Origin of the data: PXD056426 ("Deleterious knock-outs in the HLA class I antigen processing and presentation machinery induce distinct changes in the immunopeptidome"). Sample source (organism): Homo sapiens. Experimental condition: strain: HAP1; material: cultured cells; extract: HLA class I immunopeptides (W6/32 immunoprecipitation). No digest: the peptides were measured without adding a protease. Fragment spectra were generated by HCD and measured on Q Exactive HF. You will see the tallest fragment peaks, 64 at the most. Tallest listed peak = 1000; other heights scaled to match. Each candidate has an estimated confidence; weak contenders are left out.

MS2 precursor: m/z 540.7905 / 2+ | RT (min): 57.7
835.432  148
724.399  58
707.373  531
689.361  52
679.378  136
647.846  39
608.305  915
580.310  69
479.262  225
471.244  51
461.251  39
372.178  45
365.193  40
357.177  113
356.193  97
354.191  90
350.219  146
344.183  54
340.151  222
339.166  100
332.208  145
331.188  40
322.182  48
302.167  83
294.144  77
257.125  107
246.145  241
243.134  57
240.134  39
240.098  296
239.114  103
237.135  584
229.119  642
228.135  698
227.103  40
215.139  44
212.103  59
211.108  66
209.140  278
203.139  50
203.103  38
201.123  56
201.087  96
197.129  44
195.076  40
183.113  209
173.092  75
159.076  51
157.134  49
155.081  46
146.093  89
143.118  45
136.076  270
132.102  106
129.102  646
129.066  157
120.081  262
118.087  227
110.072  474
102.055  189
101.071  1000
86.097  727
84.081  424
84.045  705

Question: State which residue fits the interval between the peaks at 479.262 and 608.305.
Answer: Peak-to-peak difference 129.043; matches glutamate (E), residue mass 129.043.

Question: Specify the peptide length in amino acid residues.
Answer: 9 residues in total.

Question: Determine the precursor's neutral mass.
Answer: A neutral mass of 1079.566 Da follows from (m/z − 1.00728) × 2.

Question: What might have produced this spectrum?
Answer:
  HVLEEVQQV (confident, 99%)

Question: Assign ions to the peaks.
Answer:
ion	m/z
Imm-E-18	84.045
Imm-L/I	86.097
Imm-Q	101.071
Imm-E	102.055
Imm-H	110.072
y(1)	118.087
a(2)	209.140
internal-LE-28	215.139
y(2)-18	228.135
y(2)-17	229.119
b(2)	237.135
b(4)^2	240.134
internal-LE	243.134
y(2)	246.145
internal-QQ	257.125
b(3)-18	332.208
b(3)	350.219
b(6)^2	354.191
y(3)-18	356.193
y(3)-17	357.177
internal-LEE	372.178
b(4)-18	461.251
internal-VLEE	471.244
b(4)	479.262
a(5)	580.310
b(5)	608.305
a(6)	679.378
b(6)-18	689.361
b(6)	707.373
b(7)	835.432